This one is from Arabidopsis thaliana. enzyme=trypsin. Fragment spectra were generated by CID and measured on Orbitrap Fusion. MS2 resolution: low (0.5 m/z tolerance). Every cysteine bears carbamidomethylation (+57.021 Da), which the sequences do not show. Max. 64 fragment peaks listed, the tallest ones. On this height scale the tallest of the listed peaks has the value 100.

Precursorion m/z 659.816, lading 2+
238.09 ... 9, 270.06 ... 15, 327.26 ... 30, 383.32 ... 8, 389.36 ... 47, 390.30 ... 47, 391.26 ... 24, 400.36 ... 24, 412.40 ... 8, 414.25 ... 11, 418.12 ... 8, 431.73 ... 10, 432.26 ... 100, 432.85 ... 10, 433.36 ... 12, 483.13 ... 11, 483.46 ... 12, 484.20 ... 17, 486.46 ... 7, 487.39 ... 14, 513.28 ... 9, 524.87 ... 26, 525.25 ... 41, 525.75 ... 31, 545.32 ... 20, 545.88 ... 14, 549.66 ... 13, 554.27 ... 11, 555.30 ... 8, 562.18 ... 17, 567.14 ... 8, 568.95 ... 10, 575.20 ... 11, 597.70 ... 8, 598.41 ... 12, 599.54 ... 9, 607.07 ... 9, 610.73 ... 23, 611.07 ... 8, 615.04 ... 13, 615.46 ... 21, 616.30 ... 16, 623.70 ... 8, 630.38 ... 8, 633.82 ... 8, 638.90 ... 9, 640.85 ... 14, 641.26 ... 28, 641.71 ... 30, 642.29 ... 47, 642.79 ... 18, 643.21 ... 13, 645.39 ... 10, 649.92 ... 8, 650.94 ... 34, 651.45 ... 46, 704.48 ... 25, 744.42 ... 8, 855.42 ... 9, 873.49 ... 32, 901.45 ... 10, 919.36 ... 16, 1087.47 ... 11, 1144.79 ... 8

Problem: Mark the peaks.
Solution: 400.36 (y(4)), 487.39 (y(5)), 615.46 (y(6)), 744.42 (y(7)), 873.49 (y(8)), 704.48 (b(6)), 919.36 (b(8)), 1087.47 (b(10)), 1144.79 (b(11)), 383.32 (y(4)-NH3), 598.41 (y(6)-NH3), 901.45 (b(8)-H2O), 650.94 (prec-H2O^2)

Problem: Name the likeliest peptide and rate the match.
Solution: AMSREEQSPAGR - 99%

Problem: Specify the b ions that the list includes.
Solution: b6, b8, b10 and b11.

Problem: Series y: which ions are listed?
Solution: y4, y5, y6, y7 and y8.

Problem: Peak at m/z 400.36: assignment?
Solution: At m/z 400.36: y(4), corresponding to the last 4 residues (PAGR), charge 1+.